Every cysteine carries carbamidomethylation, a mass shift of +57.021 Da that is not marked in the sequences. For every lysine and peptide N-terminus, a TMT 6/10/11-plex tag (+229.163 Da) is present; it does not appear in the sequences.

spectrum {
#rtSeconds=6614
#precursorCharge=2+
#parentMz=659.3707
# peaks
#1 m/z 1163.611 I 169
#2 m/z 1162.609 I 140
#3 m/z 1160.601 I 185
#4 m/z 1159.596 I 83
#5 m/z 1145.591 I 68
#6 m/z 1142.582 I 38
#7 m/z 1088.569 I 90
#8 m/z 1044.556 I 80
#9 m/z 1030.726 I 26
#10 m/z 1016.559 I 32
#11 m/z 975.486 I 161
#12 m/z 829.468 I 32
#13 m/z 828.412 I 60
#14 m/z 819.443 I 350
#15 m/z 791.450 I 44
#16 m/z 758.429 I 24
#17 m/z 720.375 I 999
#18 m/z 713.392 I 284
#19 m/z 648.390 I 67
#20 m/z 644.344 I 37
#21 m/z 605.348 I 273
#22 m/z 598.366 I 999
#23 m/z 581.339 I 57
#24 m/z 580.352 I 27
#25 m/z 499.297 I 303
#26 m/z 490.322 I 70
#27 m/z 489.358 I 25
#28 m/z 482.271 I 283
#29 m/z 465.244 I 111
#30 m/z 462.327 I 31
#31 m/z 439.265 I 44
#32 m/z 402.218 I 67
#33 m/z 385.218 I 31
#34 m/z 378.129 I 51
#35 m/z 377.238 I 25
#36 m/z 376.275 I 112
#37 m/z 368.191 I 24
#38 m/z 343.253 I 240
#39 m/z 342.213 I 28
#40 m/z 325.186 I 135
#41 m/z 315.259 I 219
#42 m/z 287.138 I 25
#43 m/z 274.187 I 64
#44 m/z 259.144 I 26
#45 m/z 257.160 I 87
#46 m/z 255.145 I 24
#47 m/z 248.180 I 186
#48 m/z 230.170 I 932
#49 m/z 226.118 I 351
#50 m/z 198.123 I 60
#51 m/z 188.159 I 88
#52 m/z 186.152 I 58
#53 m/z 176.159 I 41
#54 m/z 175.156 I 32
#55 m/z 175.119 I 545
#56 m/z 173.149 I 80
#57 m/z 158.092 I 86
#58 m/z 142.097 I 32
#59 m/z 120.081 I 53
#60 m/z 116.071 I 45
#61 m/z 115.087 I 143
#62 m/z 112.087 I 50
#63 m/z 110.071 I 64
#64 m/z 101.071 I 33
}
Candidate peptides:
1. LFDDVPQVR, 99%
Modified residues: only the fixed ones | Chemical formula: C57[13C]4H97N14[15N]O17 | Monoisotopic mass: 1316.7291 Da | Bonds covered: 7 of 8 | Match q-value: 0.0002 | Organism: Mus musculus | Residues whose order the peaks leave open: P6-Q7
Peak labels: 175.12 y1 | 274.19 y2 | 499.30 y4 | 598.37 y5 | 713.39 y6 | 828.41 y7 | 975.49 y8 | 343.25 b1 | 490.32 b2 | 605.35 b3 | 720.38 b4 | 819.44 b5 | 1044.56 b7 | 158.09 y1-17 | 257.16 y2-17 | 385.22 y3-17 | 482.27 y4-17 | 581.34 y5-17 | 315.26 a1 | 462.33 a2 | 791.45 a5 | 1016.56 a7 | 198.12 internal-PQ-28 | 226.12 internal-PQ | 325.19 internal-VPQ | 378.13 internal-FDD | 101.07 immonium Q | 112.09 immonium R-17 | 120.08 immonium F | 230.17 whole tag

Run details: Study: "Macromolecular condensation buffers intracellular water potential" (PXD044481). The analysed material came from Mus musculus. Sample conditions: material: primary lung fibroblasts; tmt channels: control, hypoosmotic, hyperosmotic, low temperature, high temperature (duplicates) mixed in one run. Proteolysis: trypsin. Fragmentation: HCD; instrument: Q Exactive.